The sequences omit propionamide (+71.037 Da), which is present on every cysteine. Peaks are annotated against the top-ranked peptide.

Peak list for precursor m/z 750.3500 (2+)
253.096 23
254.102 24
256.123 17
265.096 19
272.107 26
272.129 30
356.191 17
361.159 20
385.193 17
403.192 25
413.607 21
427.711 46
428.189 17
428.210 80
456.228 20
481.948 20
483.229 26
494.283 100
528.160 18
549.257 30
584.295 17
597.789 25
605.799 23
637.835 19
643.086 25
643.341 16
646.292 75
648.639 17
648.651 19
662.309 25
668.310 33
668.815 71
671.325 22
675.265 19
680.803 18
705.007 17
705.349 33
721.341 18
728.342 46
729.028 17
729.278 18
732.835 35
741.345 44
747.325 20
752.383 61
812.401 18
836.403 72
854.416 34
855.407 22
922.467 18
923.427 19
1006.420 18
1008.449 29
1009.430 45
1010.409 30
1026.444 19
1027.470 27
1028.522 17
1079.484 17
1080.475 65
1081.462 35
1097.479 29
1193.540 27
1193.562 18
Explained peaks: y_3+ +YRR = 494.283, y_7+ = 854.416, y_7++ = 427.711, y_10++ +AGD = 549.257, y_11++ +I = 605.799, y_12++ +M = 671.325, b_7+ = 646.292, b_8+ +T = 747.325, b_11+ +SGD = 1006.420, y_7-H2O+ = 836.403, y_9-H2O+ = 1008.449, y_9-NH3+ = 1009.430, y_10-H2O+ = 1079.484, y_10-NH3+ = 1080.475, y_11-NH3+ = 1193.562, y_12-H2O++ = 662.309, b_3-H2O+ = 272.107, b_4-H2O+ = 385.193, b_5-H2O+ = 456.228, prec-H2O++ = 741.345
Proposed peptides:
1) GTMIAGDTSGDYRR (secure, 99%)
Modified residues: none | Mass error: +1.3 ppm | Cleavages seen: 6 of 13 | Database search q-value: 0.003 | Protein: Annexin A7 (ANXA7, P20073) | Cleavage: one end was not made by the enzyme | Order not fixed by the main ion series: G1-T2, A5-D7, S9-D11, Y12-R14

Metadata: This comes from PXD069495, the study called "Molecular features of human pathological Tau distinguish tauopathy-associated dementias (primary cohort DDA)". This sample is of Homo sapiens origin. For digestion, trypsin was used. Spectra from timsTOF Pro.